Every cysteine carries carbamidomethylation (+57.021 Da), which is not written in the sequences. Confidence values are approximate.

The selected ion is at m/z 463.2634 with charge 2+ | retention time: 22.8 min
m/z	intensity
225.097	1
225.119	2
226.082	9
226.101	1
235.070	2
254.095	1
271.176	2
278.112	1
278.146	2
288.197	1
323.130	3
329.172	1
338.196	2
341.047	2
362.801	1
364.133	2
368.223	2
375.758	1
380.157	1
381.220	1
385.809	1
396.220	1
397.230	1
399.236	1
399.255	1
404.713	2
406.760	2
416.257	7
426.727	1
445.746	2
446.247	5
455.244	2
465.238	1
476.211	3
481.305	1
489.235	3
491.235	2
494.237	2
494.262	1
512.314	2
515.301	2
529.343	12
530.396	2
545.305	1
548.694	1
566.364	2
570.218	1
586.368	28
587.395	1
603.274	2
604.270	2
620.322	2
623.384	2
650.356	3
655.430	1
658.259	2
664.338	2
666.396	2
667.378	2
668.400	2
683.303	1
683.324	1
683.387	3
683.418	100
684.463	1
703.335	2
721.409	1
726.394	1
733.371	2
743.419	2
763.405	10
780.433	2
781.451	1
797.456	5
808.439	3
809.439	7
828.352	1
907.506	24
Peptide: QNPGLQIR (99%)
Modifications: none
Monoisotopic mass: 924.5141 Da
Mass error: -2.0 ppm
Bonds covered: 5 of 7
Precursor neutral mass: 924.512 Da
Peptide ends: one end was not made by the enzyme
Order not fixed by the main ion series: Q6-R8
Fragment ions: 416.257 [y3+], 529.343 [y4+], 586.368 [y5+], 683.418 [y6+], 797.456 [y7+], 399.236 [y7++], 271.176 [y2-NH3+], 512.314 [y4-NH3+], 666.396 [y6-NH3+], 780.433 [y7-NH3+], 225.097 [b2-H2O+], 226.082 [b2-NH3+], 323.130 [b3-NH3+], 380.157 [b4-NH3+], 620.322 [b6-H2O+], 396.220 [internal PGLQ]

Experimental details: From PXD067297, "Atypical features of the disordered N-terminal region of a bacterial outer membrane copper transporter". The specimen is from Caulobacter vibrioides NA1000. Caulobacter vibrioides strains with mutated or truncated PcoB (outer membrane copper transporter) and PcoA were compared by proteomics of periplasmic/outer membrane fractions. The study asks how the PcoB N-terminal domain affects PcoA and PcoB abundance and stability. The sample: strain: NA1000; medium: PYE. Cleavage enzyme: trypsin. The instrument used was timsTOF Pro.